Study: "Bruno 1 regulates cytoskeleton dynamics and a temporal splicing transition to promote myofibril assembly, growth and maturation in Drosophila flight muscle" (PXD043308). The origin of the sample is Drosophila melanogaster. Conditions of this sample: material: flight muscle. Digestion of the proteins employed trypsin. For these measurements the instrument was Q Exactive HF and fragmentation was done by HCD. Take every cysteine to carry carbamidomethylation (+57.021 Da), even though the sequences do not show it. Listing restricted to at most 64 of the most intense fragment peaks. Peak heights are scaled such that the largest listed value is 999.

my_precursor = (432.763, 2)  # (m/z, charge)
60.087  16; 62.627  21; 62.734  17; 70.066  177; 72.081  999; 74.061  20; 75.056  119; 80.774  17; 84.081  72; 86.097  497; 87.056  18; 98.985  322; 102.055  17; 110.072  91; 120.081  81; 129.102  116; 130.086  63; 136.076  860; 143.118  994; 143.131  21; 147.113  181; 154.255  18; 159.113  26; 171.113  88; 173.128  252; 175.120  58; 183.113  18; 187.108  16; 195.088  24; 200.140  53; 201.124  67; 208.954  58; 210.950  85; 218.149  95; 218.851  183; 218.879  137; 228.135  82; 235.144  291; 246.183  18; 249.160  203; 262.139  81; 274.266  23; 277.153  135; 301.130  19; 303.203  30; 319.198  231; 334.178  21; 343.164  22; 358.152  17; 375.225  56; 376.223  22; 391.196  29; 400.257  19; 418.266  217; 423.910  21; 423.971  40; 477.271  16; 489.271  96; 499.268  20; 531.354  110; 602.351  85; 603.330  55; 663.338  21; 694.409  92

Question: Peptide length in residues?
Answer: It has 8 residues.

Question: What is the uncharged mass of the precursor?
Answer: 863.511 Da. Working: subtract the proton mass 1.00728 from the m/z, then multiply by 2.

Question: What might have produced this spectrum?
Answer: GIYIVTAK
Certainty: 0.99

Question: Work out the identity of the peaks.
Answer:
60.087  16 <unknown>; 62.627  21 <unknown>; 62.734  17 <unknown>; 70.066  177 <unknown>; 72.081  999 <imm. V>; 74.061  20 <imm. T>; 75.056  119 <unknown>; 80.774  17 <unknown>; 84.081  72 <imm. K-NH3>; 86.097  497 <imm. L/I>; 87.056  18 <unknown>; 98.985  322 <unknown>; 102.055  17 <unknown>; 110.072  91 <unknown>; 120.081  81 <unknown>; 129.102  116 <y1-H2O>; 130.086  63 <y1-NH3>; 136.076  860 <imm. Y>; 143.118  994 <a2>; 143.131  21 <unknown>; 147.113  181 <y1>; 154.255  18 <unknown>; 159.113  26 <unknown>; 171.113  88 <b2>; 173.128  252 <unknown>; 175.120  58 <unknown>; 183.113  18 <unknown>; 187.108  16 <unknown>; 195.088  24 <unknown>; 200.140  53 <y2-H2O>; 201.124  67 <y2-NH3>; 208.954  58 <unknown>; 210.950  85 <unknown>; 218.149  95 <y2>; 218.851  183 <unknown>; 218.879  137 <unknown>; 228.135  82 <unknown>; 235.144  291 <unknown>; 246.183  18 <unknown>; 249.160  203 <int IY-CO>; 262.139  81 <unknown>; 274.266  23 <unknown>; 277.153  135 <int IY>; 301.130  19 <unknown>; 303.203  30 <unknown>; 319.198  231 <y3>; 334.178  21 <b3>; 343.164  22 <unknown>; 358.152  17 <unknown>; 375.225  56 <unknown>; 376.223  22 <int YIV>; 391.196  29 <unknown>; 400.257  19 <y4-H2O>; 418.266  217 <y4>; 423.910  21 <unknown>; 423.971  40 <unknown>; 477.271  16 <int YIVT>; 489.271  96 <unknown>; 499.268  20 <unknown>; 531.354  110 <y5>; 602.351  85 <unknown>; 603.330  55 <unknown>; 663.338  21 <unknown>; 694.409  92 <y6>